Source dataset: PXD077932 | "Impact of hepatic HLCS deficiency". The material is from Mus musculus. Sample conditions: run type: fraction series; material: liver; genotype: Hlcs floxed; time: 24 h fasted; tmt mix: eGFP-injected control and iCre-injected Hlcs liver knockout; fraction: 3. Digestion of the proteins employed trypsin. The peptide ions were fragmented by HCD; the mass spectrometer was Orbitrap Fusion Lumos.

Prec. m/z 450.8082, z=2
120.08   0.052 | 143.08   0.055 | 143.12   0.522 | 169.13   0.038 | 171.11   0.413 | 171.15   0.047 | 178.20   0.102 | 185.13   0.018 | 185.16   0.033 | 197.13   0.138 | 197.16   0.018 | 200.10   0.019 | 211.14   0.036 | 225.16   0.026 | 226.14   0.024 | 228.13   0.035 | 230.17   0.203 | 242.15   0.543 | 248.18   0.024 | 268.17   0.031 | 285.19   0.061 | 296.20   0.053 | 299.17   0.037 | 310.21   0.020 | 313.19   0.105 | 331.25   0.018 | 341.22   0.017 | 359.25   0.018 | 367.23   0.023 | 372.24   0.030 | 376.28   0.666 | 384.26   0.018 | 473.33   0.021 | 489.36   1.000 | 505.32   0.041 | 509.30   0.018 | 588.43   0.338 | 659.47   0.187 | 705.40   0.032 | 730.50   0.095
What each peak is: 376.28 is y1, 489.36 is y2, 588.43 is y3, 659.47 is y4, 730.50 is y5, 171.11 is b2, 242.15 is b3, 313.19 is b4, 359.25 is y1-NH3, 143.12 is a2, 285.19 is a4, 143.08 is internal AA, 185.13 is internal LA, 230.17 is cleaved tag
Proposed peptides: {"GLAAVLK(tmt)": "confident, 98%"}
Formula: C39[13C]4H78N9[15N]O10 | Bond coverage: 5 of 6 | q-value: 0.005 | From protein: 60 kDa lysophospholipase (Aspg, A0JNU3) | Order not shown by the fragments: G1-L2